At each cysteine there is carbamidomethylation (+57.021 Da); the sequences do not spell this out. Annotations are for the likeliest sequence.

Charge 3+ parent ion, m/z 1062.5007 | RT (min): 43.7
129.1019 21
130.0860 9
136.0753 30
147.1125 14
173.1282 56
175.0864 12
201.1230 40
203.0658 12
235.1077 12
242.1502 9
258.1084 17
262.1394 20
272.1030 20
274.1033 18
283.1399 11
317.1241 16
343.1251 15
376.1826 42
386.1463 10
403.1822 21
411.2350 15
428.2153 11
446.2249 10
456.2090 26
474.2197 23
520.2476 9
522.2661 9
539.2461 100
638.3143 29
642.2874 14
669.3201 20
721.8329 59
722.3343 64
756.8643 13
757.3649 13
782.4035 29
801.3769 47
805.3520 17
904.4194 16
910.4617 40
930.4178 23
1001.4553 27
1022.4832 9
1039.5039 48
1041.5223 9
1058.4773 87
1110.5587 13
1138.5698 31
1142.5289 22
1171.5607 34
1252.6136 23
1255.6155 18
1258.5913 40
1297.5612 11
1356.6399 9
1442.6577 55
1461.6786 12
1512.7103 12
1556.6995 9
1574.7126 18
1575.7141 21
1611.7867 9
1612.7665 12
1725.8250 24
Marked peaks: y_1 +K = 147.1125, y_2 +D = 262.1394, y_3 +N = 376.1826, y_4 +Y = 539.2461, y_5 +V = 638.3143, y_6 +Y = 801.3769, y_7 +E = 930.4178, y_8 +A = 1001.4553, y_9 +G = 1058.4773, y_10 +L = 1171.5607, y_11 +S = 1258.5913, y_13 +NW(ox) = 1574.7126, y_17^2 = 1022.4832, y_24^2 = 1356.6399, b_2 +SL = 201.1230, b_4 +SD = 403.1822, b_5 +A = 474.2197, b_12 = 1142.5289, b_13 +L = 1255.6155, b_15 +QE = 1512.7103, b_15^2 = 756.8643, b_16 +V = 1611.7867, b_17 +N = 1725.8250, y_1-H2O = 129.1019, y_1-NH3 = 130.0860, y_12-H2O = 1442.6577, y_12-H2O^2 = 721.8329, y_13-H2O = 1556.6995, b_5-H2O = 456.2090, a_2 = 173.1282, a_5 = 446.2249, int. SD = 203.0658, int. LQ = 242.1502, int. QE = 258.1084, int. SDA = 274.1033, int. APGG = 283.1399, int. NW(ox) = 317.1241, int. PGGAK = 411.2350, immonium Y = 136.0753, y_12-H2O^2 isotope = 722.3343, b_15^2 isotope = 757.3649, y_13 isotope = 1575.7141
Top candidate: SLSDAPGGAKEELQEVNW(ox)SLGAEYVYNDK
Certainty: good
Mods: oxidation on W18
Monoisotopic mass: 3184.4837 Da
Explained intensity: 75%
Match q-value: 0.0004
Neutral mass: 3184.480 Da

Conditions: The material is from Prevotella intermedia ATCC 25611 = DSM 20706. Sample conditions: strain: ATCC 25611. Proteins were digested with trypsin. Spectra were acquired on Orbitrap Fusion Lumos.